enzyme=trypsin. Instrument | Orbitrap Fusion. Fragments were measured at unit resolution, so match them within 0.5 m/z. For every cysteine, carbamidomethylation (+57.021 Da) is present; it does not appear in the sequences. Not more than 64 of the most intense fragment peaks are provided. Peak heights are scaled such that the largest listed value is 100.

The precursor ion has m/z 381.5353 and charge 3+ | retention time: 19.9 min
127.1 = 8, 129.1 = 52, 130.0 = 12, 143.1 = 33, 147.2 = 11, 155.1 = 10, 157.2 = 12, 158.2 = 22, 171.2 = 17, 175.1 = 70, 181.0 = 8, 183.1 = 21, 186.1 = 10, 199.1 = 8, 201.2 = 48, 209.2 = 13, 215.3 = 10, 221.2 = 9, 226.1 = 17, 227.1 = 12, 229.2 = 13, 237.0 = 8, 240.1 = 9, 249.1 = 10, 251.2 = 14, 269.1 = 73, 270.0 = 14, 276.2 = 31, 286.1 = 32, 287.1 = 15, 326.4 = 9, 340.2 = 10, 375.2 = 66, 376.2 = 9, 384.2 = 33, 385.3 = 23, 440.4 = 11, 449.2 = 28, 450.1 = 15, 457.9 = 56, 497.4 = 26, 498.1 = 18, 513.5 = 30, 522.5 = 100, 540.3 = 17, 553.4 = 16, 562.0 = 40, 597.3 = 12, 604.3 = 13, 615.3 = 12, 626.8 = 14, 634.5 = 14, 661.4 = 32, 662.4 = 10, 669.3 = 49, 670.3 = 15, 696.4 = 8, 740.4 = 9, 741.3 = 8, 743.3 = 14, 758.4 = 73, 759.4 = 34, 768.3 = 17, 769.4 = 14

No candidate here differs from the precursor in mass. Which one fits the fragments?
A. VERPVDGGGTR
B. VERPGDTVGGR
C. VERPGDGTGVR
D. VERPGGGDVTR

VERPGGGDVTR, labeled D. How many b and y ions does each candidate match? 10 for A, 9 for B, 9 for C and 13 for D.

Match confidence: almost certain
Explained peaks: 157.2 = y1-18; 158.2 = y1-17; 175.1 = y1; 201.2 = a2; 229.2 = b2; 276.2 = y2; 375.2 = y3; 376.2 = y3 isotope; 457.9 = y9^2; 522.5 = y10^2; 604.3 = y6; 661.4 = y7; 662.4 = y7 isotope; 758.4 = y8; 759.4 = y8 isotope; 768.3 = b8